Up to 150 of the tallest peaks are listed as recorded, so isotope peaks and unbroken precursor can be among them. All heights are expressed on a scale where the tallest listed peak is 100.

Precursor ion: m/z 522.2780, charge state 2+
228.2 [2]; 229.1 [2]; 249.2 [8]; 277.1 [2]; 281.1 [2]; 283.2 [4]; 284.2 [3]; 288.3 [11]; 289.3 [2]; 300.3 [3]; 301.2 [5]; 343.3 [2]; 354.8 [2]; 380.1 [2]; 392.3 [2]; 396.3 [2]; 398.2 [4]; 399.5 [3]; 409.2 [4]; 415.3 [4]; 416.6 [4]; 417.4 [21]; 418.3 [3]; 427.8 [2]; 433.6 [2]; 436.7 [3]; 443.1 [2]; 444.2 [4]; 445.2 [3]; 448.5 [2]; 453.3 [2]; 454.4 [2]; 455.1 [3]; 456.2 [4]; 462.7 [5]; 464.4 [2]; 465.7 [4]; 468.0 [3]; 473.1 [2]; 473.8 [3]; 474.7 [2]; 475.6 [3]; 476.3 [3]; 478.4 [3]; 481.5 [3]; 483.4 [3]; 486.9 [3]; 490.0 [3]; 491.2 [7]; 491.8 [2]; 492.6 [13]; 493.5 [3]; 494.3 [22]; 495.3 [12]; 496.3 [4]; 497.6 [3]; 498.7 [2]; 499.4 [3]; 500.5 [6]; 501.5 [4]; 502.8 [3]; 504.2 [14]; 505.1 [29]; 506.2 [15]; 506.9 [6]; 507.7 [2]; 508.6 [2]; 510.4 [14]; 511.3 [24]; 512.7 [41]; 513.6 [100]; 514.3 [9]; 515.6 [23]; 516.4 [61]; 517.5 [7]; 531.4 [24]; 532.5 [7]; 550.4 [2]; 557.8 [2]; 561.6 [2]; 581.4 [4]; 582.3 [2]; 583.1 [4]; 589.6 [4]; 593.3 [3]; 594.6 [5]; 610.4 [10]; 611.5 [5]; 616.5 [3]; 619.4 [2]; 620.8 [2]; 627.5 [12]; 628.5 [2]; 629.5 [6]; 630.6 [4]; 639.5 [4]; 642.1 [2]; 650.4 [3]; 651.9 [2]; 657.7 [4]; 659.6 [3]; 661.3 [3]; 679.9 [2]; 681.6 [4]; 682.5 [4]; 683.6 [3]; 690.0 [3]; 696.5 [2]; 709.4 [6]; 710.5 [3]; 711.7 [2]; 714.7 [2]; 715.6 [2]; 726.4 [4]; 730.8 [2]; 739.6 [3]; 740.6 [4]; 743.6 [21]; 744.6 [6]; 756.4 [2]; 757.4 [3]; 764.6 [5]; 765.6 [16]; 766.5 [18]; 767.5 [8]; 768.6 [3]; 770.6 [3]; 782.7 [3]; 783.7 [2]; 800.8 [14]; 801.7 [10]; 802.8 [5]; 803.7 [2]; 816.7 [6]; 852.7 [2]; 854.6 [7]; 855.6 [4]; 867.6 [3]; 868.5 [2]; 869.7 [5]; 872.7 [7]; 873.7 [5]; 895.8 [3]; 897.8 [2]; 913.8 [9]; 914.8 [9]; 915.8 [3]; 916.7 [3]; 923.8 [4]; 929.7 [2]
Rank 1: GNENIVELR - near certain
Elemental formula: C43H74N14O16
Intensity explained: 34%
Bonds covered: 6 of 8
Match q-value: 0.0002
Neutral mass: 1042.541 Da
Residues the ladder does not order: G1-E3
Fragment matches: 283.2 b3-H2O, 288.3 y2, 301.2 b3, 398.2 b4-NH3, 415.3 b4, 417.4 y3, 418.3 y3 M+1, 510.4 b5-H2O, 511.3 b5-NH3, 513.6 prec-H2O++, 516.4 y4, 517.5 y4 M+1, 610.4 b6-NH3, 627.5 b6, 628.5 b6 M+1, 629.5 y5, 743.6 y6, 744.6 y6 M+1, 756.4 b7, 854.6 y7-H2O, 869.7 b8

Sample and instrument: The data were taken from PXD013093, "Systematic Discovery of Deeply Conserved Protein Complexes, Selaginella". The sample was taken from Selaginella moellendorffii. Proteins were proteolysed with trypsin. Measured on Orbitrap Fusion Lumos. Expect fragment mass errors of up to 0.5 m/z.